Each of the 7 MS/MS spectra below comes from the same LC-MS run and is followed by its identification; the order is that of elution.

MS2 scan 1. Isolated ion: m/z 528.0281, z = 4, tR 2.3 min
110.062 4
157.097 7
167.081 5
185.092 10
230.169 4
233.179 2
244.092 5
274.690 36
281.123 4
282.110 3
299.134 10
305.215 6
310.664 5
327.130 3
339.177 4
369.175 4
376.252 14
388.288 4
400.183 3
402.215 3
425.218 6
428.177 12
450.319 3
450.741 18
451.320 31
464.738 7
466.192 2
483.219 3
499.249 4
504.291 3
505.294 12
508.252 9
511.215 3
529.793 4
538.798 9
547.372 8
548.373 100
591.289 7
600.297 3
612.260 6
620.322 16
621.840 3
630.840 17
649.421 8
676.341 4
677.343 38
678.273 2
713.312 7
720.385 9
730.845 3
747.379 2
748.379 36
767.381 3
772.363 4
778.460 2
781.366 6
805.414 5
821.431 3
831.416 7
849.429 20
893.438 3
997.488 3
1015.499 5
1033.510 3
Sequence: [+304.2071]-AEDGATPSPSNETPK[+304.2071]
Confidence in the match: 0.99
Elemental formula: C77[13C]14H147N19[15N]4O33
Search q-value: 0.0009
From protein: Myristoylated alanine-rich C-kinase substrate (MARCKS, P29966)
Residues: 138-152
Observed mass: 2108.083 Da
Stretches of unproven order: P7-S8, P9-N11
Peak assignments: 157.097 is PS-CO internal; 167.081 is PS-H2O internal; 185.092 is PS internal; 244.092 is NE internal; 274.690 is y2^2+; 281.123 is PSN-H2O internal; 299.134 is PSN internal; 305.215 is intact tag; 369.175 is PSPS internal; 376.252 is b1; 428.177 is PSNE internal; 451.320 is y1; 483.219 is PSPSN internal; 505.294 is b2; 529.793 is y7-H2O^2+; 538.798 is y7^2+; 548.373 is y2; 612.260 is PSPSNE internal; 620.322 is b3; 621.840 is y9-H2O^2+; 630.840 is y9^2+; 649.421 is y3; 677.343 is b4; 720.385 is a5; 748.379 is b5; 778.460 is y4; 821.431 is a6; 831.416 is b6-H2O; 849.429 is b6; 1015.499 is b8-H2O; 1033.510 is b8

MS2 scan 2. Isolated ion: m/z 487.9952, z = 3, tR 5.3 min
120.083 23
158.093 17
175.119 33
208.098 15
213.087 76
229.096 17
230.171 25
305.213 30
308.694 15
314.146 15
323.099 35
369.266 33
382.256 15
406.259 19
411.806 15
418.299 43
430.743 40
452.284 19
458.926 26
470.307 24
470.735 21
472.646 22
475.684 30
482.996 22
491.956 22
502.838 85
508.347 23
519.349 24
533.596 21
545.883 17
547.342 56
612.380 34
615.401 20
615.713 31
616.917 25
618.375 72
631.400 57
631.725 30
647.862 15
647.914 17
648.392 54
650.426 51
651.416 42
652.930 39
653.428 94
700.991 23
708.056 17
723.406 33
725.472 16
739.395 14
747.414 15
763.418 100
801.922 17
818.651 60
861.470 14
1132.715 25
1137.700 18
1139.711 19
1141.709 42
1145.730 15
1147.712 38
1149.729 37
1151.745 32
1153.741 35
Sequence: [+304.2071]-K[+304.2071]LPGIIGR
Confidence in the match: 0.85
Alternatives: another sequence or form, probability 0.15
Elemental formula: C55[13C]14H122N14[15N]4O15
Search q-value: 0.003
From protein: Histamine N-methyltransferase (HNMT, P50135)
Residues: 39-46
Observed mass: 1460.964 Da
Stretches of unproven order: P3-G4, I5-G7
Peak assignments: 158.093 is y1-NH3; 175.119 is y1; 305.213 is intact tag; 369.266 is b1^2+; 502.838 is b4^2+; 612.380 is y6; 725.472 is y7

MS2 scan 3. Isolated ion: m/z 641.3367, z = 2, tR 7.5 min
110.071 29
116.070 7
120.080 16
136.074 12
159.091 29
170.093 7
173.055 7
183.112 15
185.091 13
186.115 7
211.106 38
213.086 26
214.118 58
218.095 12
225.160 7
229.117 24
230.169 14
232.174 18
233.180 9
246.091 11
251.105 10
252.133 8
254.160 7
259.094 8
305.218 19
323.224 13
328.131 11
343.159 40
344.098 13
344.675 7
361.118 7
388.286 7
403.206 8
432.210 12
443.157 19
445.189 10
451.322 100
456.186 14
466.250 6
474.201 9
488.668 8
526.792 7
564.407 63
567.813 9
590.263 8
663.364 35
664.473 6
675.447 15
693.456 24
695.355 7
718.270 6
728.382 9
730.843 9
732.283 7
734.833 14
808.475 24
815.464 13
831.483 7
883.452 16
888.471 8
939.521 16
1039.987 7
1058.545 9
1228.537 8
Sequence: [+42.0106]-SVNMDELK[+304.2071]
Confidence in the match: 0.99
Elemental formula: C48[13C]7H93N11[15N]2O19S
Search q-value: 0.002
From protein: UBA-like domain-containing protein 1 (UBALD1, Q8TB05)
Residues: 2-9
Observed mass: 1280.659 Da
Stretches of unproven order: S1-V2
Peak assignments: 211.106 is b2-H2O; 229.117 is b2; 343.159 is b3; 361.118 is NMD internal; 451.322 is y1; 456.186 is b4-H2O; 474.201 is b4; 564.407 is y2; 567.813 is y7-H2O^2+; 675.447 is y3-H2O; 693.456 is y3; 718.270 is b6; 808.475 is y4; 939.521 is y5

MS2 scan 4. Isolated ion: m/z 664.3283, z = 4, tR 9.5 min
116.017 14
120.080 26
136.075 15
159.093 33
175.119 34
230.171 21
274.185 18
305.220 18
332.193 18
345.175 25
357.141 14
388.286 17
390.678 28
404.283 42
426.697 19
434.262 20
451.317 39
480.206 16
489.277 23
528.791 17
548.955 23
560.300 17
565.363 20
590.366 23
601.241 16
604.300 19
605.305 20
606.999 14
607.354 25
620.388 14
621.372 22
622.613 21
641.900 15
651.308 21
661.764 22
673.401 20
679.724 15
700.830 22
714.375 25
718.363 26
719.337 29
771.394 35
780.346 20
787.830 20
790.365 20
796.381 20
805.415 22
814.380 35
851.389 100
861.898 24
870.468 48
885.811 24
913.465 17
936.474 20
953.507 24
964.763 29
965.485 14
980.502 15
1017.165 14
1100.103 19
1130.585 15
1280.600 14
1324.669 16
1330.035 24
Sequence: [+304.2071]-EGC[+57.0215]EAIVDTGTSLM[+15.9949]VGPVDEVR
Confidence in the match: 0.99
Elemental formula: C104[13C]7H185N27[15N]2O41S2
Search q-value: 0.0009
From protein: Cathepsin D (CTSD, P07339)
Residues: 288-309
Observed mass: 2653.284 Da
Stretches of unproven order: G2-C3, I6-V7, D8-S12, L13-M14, P17-E20
Peak assignments: 175.119 is y1; 274.185 is y2; 434.262 is b1; 651.308 is b3; 714.375 is y6; 771.394 is y7; 780.346 is b4; 796.381 is y15^2+; 851.389 is b5; 870.468 is y8; 953.507 is y9-CH4SO; 1130.585 is y10

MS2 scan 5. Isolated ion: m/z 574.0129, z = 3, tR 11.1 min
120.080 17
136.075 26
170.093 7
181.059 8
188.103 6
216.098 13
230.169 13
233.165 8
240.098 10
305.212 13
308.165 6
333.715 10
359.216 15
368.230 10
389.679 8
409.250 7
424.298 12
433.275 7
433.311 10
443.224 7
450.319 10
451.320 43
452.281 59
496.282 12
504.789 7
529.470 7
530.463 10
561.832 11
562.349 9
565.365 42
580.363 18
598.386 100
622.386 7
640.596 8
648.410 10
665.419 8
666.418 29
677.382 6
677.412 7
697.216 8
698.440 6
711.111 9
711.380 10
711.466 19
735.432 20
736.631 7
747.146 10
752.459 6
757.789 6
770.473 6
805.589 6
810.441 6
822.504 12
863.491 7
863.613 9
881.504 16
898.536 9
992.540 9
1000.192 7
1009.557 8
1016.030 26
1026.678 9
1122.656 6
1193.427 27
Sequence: [+304.2071]-FLTSQQLFK[+304.2071]
Confidence in the match: 0.99
Elemental formula: C69[13C]14H132N14[15N]4O20
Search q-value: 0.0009
From protein: Brefeldin A-inhibited guanine nucleotide-exchange protein 1 (ARFGEF1, Q9Y6D6)
Residues: 1673-1681
Observed mass: 1719.017 Da
Stretches of unproven order: S4-Q5
Peak assignments: 120.080 is Imm-F; 188.103 is SQ-CO internal; 216.098 is SQ internal; 305.212 is intact tag; 433.311 is y1-H2O; 451.320 is y1; 452.281 is b1; 565.365 is b2; 598.386 is y2; 648.410 is b3-H2O; 666.418 is b3; 711.466 is y3; 735.432 is b4-H2O; 822.504 is y4-NH3; 863.491 is b5-H2O; 881.504 is b5; 992.540 is b6-NH3; 1009.557 is b6; 1122.656 is b7

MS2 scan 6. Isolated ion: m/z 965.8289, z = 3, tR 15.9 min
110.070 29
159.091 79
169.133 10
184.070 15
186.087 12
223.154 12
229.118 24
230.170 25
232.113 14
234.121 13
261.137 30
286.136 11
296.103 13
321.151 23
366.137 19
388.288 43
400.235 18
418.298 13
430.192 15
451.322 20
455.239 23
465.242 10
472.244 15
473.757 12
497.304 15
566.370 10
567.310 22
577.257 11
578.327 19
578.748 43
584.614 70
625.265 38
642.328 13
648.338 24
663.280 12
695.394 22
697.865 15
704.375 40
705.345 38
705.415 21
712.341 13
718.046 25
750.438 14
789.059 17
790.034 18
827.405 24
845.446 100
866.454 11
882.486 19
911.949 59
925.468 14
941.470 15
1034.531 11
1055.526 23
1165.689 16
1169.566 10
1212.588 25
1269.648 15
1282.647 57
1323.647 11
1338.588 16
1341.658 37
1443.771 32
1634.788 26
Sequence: [+304.2071]-C[+57.0215]LGSWFNLGVLDSNFMANNK[+304.2071]
Confidence in the match: 0.90
Elemental formula: C117[13C]14H201N29[15N]4O36S2
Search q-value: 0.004
From protein: Transportin-3 (TNPO3, Q9Y5L0)
Residues: 204-223
Observed mass: 2894.465 Da
Stretches of unproven order: G3-F6, G9-M16, A17-N19
Peak assignments: 159.091 is Imm-W; 451.322 is y1; 465.242 is b1; 578.327 is b2; 704.375 is b4-H2O; 750.438 is y4; 1055.526 is b6; 1169.566 is b7; 1212.588 is y8-NH3; 1282.647 is b8

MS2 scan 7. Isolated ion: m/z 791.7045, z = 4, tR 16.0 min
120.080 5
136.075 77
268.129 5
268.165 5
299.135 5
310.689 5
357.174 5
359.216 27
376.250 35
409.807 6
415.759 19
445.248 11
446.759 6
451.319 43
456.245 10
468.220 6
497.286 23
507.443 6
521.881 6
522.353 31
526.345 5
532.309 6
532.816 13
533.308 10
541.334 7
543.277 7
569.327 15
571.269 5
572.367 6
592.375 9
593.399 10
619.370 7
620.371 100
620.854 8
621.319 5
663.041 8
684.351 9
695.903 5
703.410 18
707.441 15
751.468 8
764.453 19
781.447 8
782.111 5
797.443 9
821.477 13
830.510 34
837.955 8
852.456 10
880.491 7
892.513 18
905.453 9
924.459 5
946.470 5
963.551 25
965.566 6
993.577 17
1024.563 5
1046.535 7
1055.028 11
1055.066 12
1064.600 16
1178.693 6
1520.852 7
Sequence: [+304.2071]-APFPLYALQVDPSTGLLIAAGGGGAAK[+304.2071]
Confidence in the match: 0.99
Elemental formula: C134[13C]14H237N31[15N]4O40
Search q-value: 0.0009
From protein: Guanine nucleotide-exchange factor SEC12 (PREB, Q9HCU5)
Residues: 12-38
Observed mass: 3162.789 Da
Stretches of unproven order: P2-F3, P4-L5, L8-V10, D11-I18
Peak assignments: 120.080 is Imm-F; 136.075 is Imm-Y; 376.250 is b1; 446.759 is y8^2+; 451.319 is y1; 456.245 is LQVD internal; 522.353 is y2; 569.327 is PSTGLL internal; 592.375 is a3; 593.399 is y3; 620.371 is b3; 707.441 is y5; 764.453 is y6; 821.477 is y7; 830.510 is b5; 880.491 is y17^2+; 892.513 is y8; 963.551 is y9; 993.577 is b6; 1064.600 is b7

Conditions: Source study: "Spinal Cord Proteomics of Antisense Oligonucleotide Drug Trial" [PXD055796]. Biological source: Homo sapiens. Digested with trypsin. MS2 spectra: HCD, acquired on Orbitrap Astral.